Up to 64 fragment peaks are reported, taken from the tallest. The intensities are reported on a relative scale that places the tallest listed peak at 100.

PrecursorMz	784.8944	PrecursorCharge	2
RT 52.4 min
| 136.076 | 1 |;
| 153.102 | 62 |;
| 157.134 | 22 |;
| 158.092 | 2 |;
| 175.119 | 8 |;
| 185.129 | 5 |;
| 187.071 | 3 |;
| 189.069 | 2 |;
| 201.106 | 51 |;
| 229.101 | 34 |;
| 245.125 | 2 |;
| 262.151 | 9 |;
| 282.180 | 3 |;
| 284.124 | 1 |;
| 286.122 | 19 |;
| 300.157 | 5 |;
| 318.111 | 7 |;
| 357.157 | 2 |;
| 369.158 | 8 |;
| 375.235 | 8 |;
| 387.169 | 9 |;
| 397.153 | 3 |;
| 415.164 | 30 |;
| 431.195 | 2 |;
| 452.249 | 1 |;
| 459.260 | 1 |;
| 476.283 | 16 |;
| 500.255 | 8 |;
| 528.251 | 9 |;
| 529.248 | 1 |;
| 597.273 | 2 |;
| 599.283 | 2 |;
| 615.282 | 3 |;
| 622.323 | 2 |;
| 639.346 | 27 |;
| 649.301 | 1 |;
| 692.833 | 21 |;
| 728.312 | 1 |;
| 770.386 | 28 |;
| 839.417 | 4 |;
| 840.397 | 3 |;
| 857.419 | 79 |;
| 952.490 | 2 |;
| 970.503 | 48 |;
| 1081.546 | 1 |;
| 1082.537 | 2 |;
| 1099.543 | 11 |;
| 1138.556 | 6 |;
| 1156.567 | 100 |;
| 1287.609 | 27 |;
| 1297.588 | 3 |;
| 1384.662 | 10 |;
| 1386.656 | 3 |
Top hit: AIPMGELSMYTLSR [99%]
Modifications: none
Calculated monoisotopic mass: 1567.7738 Da
Matched intensity: 84%
From protein: Voltage-dependent calcium channel gamma-4 subunit (CACNG4, Q9UBN1)
Neutral mass: 1567.774 Da
Order taken from the database: A1-I2
Explained peaks: 175.119 -> y(1) +R | 262.151 -> y(2) +S | 375.235 -> y(3) +L | 476.283 -> y(4) +T | 639.346 -> y(5) +Y | 770.386 -> y(6) +M | 857.419 -> y(7) +S | 970.503 -> y(8) +L | 1099.543 -> y(9) +E | 1156.567 -> y(10) +G | 1287.609 -> y(11) +M | 1384.662 -> y(12) +P | 692.833 -> y(12)^2+ | 185.129 -> b(2) +AI | 282.180 -> b(3) +P | 599.283 -> b(6) +MGE | 158.092 -> y(1)-NH3 | 245.125 -> y(2)-NH3 | 459.260 -> y(4)-NH3 | 622.323 -> y(5)-NH3 | 840.397 -> y(7)-NH3 | 952.490 -> y(8)-H2O | 1138.556 -> y(10)-H2O | 157.134 -> a(2) | 187.071 -> int. GE | 189.069 -> int. MG | 201.106 -> int. PM-CO | 229.101 -> int. PM | 286.122 -> int. PMG | 300.157 -> int. GEL | 318.111 -> int. MGE | 415.164 -> int. PMGE | 431.195 -> int. MGEL | 528.251 -> int. PMGEL | 615.282 -> int. PMGELS | 136.076 -> immonium Y

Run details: Sample species: Homo sapiens. MS2 fragmentation method: HCD.